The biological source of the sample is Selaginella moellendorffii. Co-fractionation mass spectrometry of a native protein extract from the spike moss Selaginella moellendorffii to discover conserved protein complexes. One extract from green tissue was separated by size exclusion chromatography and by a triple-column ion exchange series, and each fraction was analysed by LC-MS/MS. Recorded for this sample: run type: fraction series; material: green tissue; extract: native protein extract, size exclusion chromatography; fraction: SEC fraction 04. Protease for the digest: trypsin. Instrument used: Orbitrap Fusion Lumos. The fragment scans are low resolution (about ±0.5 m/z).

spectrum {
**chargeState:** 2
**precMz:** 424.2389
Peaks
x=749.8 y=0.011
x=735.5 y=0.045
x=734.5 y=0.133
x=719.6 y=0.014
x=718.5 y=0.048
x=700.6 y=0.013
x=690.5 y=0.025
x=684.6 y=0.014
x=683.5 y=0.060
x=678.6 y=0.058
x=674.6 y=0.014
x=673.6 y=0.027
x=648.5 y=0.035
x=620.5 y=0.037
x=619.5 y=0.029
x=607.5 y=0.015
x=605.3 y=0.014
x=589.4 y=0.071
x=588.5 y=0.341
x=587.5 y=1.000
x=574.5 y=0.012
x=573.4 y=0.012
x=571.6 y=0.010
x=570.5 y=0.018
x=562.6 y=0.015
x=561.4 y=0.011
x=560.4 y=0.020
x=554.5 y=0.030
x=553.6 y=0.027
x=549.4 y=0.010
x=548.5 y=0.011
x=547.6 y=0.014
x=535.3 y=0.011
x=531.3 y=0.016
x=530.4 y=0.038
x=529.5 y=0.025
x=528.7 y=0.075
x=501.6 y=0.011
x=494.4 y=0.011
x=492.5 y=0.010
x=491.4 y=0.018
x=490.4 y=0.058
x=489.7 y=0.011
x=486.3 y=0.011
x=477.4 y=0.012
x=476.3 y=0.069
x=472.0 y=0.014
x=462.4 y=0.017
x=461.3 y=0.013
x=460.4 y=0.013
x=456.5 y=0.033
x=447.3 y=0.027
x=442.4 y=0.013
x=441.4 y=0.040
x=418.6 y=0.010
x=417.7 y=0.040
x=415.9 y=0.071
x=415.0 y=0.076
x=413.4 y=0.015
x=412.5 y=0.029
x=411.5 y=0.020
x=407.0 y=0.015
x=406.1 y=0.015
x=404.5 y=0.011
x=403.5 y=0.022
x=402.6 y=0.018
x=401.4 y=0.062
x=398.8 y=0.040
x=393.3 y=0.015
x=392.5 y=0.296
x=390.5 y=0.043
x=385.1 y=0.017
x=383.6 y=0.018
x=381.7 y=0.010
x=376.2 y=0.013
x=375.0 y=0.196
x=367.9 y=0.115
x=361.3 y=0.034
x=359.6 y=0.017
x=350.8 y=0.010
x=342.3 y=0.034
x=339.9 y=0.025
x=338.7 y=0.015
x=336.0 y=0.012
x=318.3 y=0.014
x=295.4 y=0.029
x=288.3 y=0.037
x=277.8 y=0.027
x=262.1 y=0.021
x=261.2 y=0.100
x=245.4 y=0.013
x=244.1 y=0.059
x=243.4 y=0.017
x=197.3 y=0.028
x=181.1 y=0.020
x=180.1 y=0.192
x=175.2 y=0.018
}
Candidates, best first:
1. LM[Oxidation]GEIIR (confidence 75%)
2. LM[Oxidation]GELLR (confidence 20%)
Observed mass: 846.463 Da
Matched peaks, taking the likeliest candidate:
y5 587.5
y5 iso1 588.5
y6 734.5
y6++ 367.9
b2 261.2
y3 401.4
y6 iso1 735.5
y4 530.4
y2 288.3
b6 673.6
b4 447.3
y3 iso1 402.6
y4 iso1 531.3
b6 iso1 674.6